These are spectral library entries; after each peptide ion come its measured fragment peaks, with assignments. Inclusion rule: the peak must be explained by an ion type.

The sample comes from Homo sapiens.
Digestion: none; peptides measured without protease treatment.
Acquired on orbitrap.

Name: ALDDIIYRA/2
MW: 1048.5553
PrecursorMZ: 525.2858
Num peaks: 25
86.097 68 Imm-L/I
136.076 2 Imm-Y
157.134 87 a2
185.129 33 b2
199.180 2 II-CO internal
201.124 3 LD-CO internal
227.176 1 II internal
229.119 5 LD internal
231.061 1 DD internal
246.155 4 y2
300.156 7 b3
344.147 11 LDD internal
392.193 2 y3-NH3
397.172 1 b4-H2O
409.218 19 y3
415.183 12 b4
457.230 3 LDDI internal
522.304 53 y4
546.341 3 IIYR internal
635.389 33 y5
750.413 36 y6
847.435 2 y7-H2O
848.428 1 y7-NH3
865.440 100 y7
978.531 1 y8
Est. probability: 99%

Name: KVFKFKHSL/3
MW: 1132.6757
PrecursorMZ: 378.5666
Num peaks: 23
84.082 100 Imm-K-NH3
86.097 24 Imm-L/I
101.108 2 a1
110.072 6 Imm-H
120.081 27 Imm-F
132.103 7 y1
201.123 3 y2-H2O
211.144 5 b2-NH3
219.132 4 y2
338.182 2 y3-H2O
356.194 7 y3
380.230 4 y6++
449.770 2 b7-NH3++
484.285 4 y4
493.285 3 b8-NH3++
500.259 2 FKHS internal
613.345 1 y5-H2O
631.361 7 y5
741.441 2 y6-H2O
759.448 8 y6
888.511 5 y7-H2O
906.519 15 y7
1005.589 17 y8
Est. probability: 99%